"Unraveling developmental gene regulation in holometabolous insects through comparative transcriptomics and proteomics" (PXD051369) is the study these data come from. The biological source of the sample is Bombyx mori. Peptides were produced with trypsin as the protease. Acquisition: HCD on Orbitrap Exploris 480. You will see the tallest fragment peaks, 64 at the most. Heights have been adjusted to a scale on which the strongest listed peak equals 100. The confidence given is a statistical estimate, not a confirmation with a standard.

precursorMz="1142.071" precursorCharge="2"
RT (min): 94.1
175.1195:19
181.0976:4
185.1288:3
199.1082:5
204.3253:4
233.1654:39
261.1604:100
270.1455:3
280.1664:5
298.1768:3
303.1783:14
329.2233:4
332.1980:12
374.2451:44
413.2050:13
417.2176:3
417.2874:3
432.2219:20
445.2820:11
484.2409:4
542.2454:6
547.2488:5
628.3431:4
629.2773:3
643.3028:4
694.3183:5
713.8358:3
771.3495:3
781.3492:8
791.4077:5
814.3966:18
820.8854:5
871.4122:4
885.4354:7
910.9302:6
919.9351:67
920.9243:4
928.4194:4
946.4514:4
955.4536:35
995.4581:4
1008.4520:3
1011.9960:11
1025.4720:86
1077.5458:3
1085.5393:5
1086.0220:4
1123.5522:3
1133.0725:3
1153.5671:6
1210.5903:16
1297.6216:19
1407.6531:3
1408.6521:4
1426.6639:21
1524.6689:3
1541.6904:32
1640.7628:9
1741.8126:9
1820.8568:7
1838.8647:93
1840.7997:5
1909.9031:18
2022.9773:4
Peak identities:
- 175.1195: y1
- 303.1783: y2
- 432.2219: y3
- 547.2488: y4
- 694.3183: y5
- 781.3492: y6
- 928.4194: y7
- 1025.4720: y8
- 1153.5671: y9
- 1210.5903: y10
- 1297.6216: y11
- 1426.6639: y12
- 713.8358: y12(2+)
- 1541.6904: y13
- 771.3495: y13(2+)
- 1640.7628: y14
- 820.8854: y14(2+)
- 1741.8126: y15
- 871.4122: y15(2+)
- 1838.8647: y16
- 919.9351: y16(2+)
- 1909.9031: y17
- 955.4536: y17(2+)
- 2022.9773: y18
- 1011.9960: y18(2+)
- 1085.5393: y19(2+)
- 261.1604: b2
- 374.2451: b3
- 445.2820: b4
- 1008.4520: y8-NH3
- 1408.6521: y12-H2O
- 1524.6689: y13-NH3
- 1820.8568: y16-H2O
- 910.9302: y16-H2O(2+)
- 946.4514: y17-H2O(2+)
- 233.1654: a2
- 417.2874: a4
- 1133.0725: prec-H2O(2+)
- 181.0976: PT-H2O internal
- 185.1288: IA internal
- 199.1082: PT internal
- 270.1455: APT internal
- 280.1664: PTV-H2O internal
- 298.1768: PTV internal
- 332.1980: FIA internal
- 413.2050: PTVD internal
- 542.2454: PTVDE internal
- 629.2773: PTVDES internal
Suggested sequence: IFIAPTVDESGKPFSFDEQR
Reliability: 0.99
Mods: none | Elemental formula: C104H155N25O33 | Monoisotopic mass: 2282.1219 Da | Bond coverage: 19 of 19 | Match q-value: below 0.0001 | Observed mass: 2282.127 Da | Residues the ladder does not order: none